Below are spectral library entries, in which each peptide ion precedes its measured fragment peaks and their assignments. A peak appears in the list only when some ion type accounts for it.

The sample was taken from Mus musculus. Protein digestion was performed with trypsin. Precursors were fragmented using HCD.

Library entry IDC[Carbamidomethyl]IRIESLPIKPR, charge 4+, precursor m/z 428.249
102.055;0.038(E immonium) 133.043;0.024(C(cam) immonium) 175.119;0.133(y1+) 183.149;0.208(int(LP-CO)) 201.123;0.075(a2+)
211.144;0.074(int(LP)) 229.118;0.051(b2+) 255.145;0.043(y2-NH3+) 272.171;0.186(y2+) 276.065;0.062(int(DC[Carbamidomethyl]))
305.705;0.729(y5++) 383.240;0.028(y3-NH3+) 400.266;0.323(y3+) 494.626;0.031(y12+++) 494.961;0.032(y12+++ isotope)
513.351;0.266(y4+) 532.968;0.116(y13+++) 545.250;0.043(int(DC[Carbamidomethyl]IR)) 593.376;0.033(y5-NH3+) 610.403;1.000(y5+)
658.334;0.027(b5+) 661.419;0.070(y11++) 810.520;0.034(y7+) 959.496;0.127(a8+) 969.483;0.032(b8-H2O+)
987.491;0.202(b8+)
Reliability: 99%

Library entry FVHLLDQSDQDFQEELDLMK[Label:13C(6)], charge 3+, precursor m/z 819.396
101.071;0.225(Q immonium) 104.053;0.036(M immonium) 110.072;0.186(H immonium) 120.081;1.000(F immonium) 135.122;0.121(y1-H2O+)
136.106;0.142(y1-NH3+) 153.133;0.262(y1+) 201.123;0.096(int(LD-CO)) 203.066;0.083(int(SD)) 219.150;0.070(a2+)
229.118;0.086(int(LD)) 235.107;0.125(int(DF-CO)) 244.093;0.264(int(DQ)) 251.150;0.116(int(HL)) 258.108;0.091(int(QE))
263.102;0.037(int(DF)) 276.134;0.126(int(FQ)) 284.173;0.276(y2+) 358.160;0.067(int(ELD)) 384.203;0.466(b3+)
397.257;0.226(y3+) 446.152;0.099(int(DQSD)) 469.292;0.087(a4+) 471.247;0.063(int(ELDL)) 479.261;0.099(int(HLLD))
487.204;0.060(int(EELD)) 497.253;0.049(y8-H2O++) 497.288;0.308(b4+) 512.285;0.281(y4+) 610.371;0.265(b5+)
625.370;0.210(y5+) 725.399;0.217(b6+) 754.409;0.231(y6+) 853.456;0.188(b7+) 865.445;0.103(y7-H2O+)
883.455;0.460(y7+) 940.487;0.110(b8+) 993.496;0.063(y8-H2O+) 994.487;0.195(y8-NH3+) 1011.510;0.195(y8+)
1055.513;0.155(b9+) 1158.575;0.128(y9+) 1273.606;0.106(y10+) 1298.604;0.145(b11+)
Reliability: 99%

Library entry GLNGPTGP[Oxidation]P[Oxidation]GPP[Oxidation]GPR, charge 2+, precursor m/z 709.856
127.087;0.063(int(GP-CO)) 143.118;0.258(a2+) 155.081;0.066(int(GP)) 171.076;0.059(int(GP[Oxidation])) 171.113;0.180(b2+)
172.071;0.082(int(NG)) 199.107;0.070(int(PT)) 228.134;0.025(int(LN)) 238.118;0.041(int(GPT-H2O)) 256.129;0.052(int(GPT))
267.145;0.016(b3-H2O+) 272.172;0.023(y2+) 285.156;0.044(b3+) 313.150;0.041(int(GPTG)) 325.150;0.058(b4-NH3+)
329.193;0.039(y3+) 342.177;0.092(b4+) 411.709;0.214(y8++) 440.220;0.044(y9++) 442.241;0.054(y4+)
481.738;0.052(y10-H2O++) 522.268;0.021(b6-H2O+) 523.250;0.017(b6-NH3+) 539.266;0.250(y11++) 558.776;0.021(y12-H2O++)
567.781;0.132(y12++) 579.291;0.021(b7-H2O+) 580.270;0.024(b7-NH3+) 596.314;0.074(y6+) 624.801;0.017(y13++)
692.339;0.019(b8-H2O+) 700.850;0.025(p-H2O++) 701.345;0.041(p-NH3++) 822.410;1.000(y8+) 879.432;0.659(y9+)
980.478;0.161(y10+) 1077.534;0.320(y11+) 1134.553;0.207(y12+) 1231.569;0.017(y13-NH3+) 1232.562;0.020(y13-NH3+ isotope)
1248.588;0.042(y13+)
Reliability: 85%

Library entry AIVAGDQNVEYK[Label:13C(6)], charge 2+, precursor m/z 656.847
101.071;0.054(Q immonium) 135.122;0.116(y1-H2O+) 136.076;0.084(Y immonium) 136.106;0.045(y1-NH3+) 143.118;0.228(int(VA-CO))
153.133;0.115(y1+) 157.133;1.000(a2+) 171.113;0.146(int(VA)) 185.128;0.927(b2+) 201.123;0.218(int(VE-CO))
214.118;0.032(int(NV)) 228.134;0.180(int(VAG)) 229.118;0.121(int(VE)) 244.093;0.043(int(DQ)) 265.118;0.039(int(EY-CO))
284.197;0.312(b3+) 293.113;0.054(int(EY)) 299.172;0.036(y2-NH3+) 316.196;0.165(y2+) 343.161;0.039(int(NVE))
415.158;0.032(int(GDQN)) 427.228;0.109(y3-H2O+) 445.239;0.127(y3+) 515.256;0.033(y9++) 544.308;0.068(y4+)
769.381;0.050(b8+) 786.409;0.106(y6+) 958.457;0.308(y8+) 1029.493;0.336(y9+) 1128.563;0.140(y10+)
Reliability: 99%

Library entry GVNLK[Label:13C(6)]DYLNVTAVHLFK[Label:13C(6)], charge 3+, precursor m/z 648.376
110.072;0.264(H immonium) 120.081;0.578(F immonium) 129.102;1.000(a2+) 135.122;0.301(y1-H2O+) 136.076;0.327(Y immonium)
136.107;0.080(y1-NH3+) 153.133;0.179(y1+) 157.097;0.271(b2+) 173.129;0.524(int(VT-CO)) 183.113;0.085(int(VT-H2O))
186.124;0.157(int(VN-CO)) 200.140;0.107(int(NL-CO)) 201.123;0.777(int(VT)) 214.119;0.102(int(VN)) 228.135;0.111(int(NL))
251.150;0.201(int(HL)) 271.140;0.328(b3+) 300.201;0.145(y2+) 308.172;0.188(int(AVH)) 384.224;0.089(b4+)
409.219;0.156(int(TAVH)) 411.252;0.087(y7++) 413.285;0.181(y3+) 421.257;0.143(int(AVHL)) 550.344;0.302(y4+)
633.366;0.107(b6+) 720.451;0.357(y6+) 796.430;0.264(b7+) 821.499;0.619(y7+) 909.515;0.166(b8+)
920.567;0.111(y8+) 1023.553;0.202(b9+) 1034.609;0.115(y9+)
Reliability: 99%